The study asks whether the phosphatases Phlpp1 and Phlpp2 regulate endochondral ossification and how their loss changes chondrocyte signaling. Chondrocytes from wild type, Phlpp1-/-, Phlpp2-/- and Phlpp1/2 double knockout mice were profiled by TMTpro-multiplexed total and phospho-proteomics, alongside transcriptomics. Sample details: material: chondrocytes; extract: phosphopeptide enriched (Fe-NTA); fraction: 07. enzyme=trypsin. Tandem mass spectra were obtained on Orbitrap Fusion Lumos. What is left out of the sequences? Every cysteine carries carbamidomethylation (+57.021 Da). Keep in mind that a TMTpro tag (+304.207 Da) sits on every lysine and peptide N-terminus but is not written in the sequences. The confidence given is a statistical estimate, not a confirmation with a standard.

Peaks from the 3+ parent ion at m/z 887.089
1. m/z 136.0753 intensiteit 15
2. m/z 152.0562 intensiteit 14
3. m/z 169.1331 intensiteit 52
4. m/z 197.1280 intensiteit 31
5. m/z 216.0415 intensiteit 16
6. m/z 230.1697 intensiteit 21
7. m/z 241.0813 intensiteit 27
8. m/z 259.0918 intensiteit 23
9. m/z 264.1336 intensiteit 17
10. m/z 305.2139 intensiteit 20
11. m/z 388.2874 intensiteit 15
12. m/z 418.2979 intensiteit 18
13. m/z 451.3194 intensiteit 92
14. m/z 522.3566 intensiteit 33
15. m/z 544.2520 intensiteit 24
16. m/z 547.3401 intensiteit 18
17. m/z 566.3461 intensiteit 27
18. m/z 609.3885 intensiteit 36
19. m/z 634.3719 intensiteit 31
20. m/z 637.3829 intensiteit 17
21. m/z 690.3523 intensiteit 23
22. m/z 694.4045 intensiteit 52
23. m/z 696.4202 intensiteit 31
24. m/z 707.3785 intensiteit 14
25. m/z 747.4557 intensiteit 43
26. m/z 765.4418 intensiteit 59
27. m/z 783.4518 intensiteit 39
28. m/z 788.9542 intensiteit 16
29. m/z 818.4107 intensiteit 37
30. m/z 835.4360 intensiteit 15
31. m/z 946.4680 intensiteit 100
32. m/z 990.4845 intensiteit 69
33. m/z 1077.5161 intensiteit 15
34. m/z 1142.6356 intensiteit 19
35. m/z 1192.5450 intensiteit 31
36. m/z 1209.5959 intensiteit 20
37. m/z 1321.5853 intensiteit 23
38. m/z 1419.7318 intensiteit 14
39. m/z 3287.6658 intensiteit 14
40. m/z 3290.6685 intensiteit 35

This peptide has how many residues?
18 residues in total.

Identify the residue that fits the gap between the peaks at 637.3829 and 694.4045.
The residue mass of glycine (G) is 57.0215, which matches the gap of 57.0216.

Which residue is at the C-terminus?
Residue: lysine (K).

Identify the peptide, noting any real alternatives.
LESLY[Phospho]SDEEEESVAGADK (99%)

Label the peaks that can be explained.
451.3194,y1
990.4845,b5
765.4418,y5
694.4045,y4
747.4557,b4
1192.5450,b7
634.3719,b3
566.3461,y2
241.0813,internal-EE-18
1321.5853,b8
259.0918,internal-EE
305.2139,intact tag
418.2979,b1
547.3401,b2
637.3829,y3
216.0415,immonium Y(ph)
1077.5161,b6
136.0753,immonium Y

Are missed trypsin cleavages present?
No, none.

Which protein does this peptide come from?
Solute carrier family 12 member 4 (Slc12a4, Q9JIS8), residues 962 to 979.